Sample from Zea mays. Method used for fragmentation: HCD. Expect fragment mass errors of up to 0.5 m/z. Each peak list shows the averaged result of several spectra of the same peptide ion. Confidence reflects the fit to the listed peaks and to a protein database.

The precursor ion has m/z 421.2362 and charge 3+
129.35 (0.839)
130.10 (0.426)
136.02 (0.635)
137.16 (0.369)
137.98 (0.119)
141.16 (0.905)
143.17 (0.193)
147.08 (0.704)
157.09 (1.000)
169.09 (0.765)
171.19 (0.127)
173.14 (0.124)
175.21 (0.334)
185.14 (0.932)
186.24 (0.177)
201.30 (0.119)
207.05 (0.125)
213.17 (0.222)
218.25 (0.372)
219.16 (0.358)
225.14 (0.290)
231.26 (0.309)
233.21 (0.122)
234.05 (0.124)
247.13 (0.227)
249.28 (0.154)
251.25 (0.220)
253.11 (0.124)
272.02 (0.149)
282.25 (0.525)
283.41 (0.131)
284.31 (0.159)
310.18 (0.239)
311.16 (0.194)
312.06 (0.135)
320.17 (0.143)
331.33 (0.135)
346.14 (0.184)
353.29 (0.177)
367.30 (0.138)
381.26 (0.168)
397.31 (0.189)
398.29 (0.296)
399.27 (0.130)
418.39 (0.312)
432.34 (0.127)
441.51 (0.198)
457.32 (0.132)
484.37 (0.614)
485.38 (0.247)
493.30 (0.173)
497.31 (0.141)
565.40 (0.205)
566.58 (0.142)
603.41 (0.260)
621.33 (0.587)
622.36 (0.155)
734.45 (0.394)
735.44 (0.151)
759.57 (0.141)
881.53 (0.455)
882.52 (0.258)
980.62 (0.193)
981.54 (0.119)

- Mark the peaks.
  y_1 +K at 147.08, y_2 +Y at 310.18, y_3 +S at 397.31, y_4 +S at 484.37, y_5 +H at 621.33, y_6 +L at 734.45, y_7 +F at 881.53, y_7²⁺ at 441.51, y_8 +V at 980.62, b_2 +PA at 169.09, b_3 +I at 282.25, b_4 +V at 381.26, a_2 at 141.16, a_4 at 353.29, imm(Y) at 136.02, y_4 iso1 at 485.38, y_5 iso1 at 622.36, y_6 iso1 at 735.44, y_7 iso1 at 882.52, y_8 iso1 at 981.54

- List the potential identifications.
  #1 PAIVFLHSSYK, 0.99

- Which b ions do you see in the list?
  b2, b3 and b4.

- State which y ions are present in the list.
  y1, y2, y3, y4, y5, y6, y7 and y8.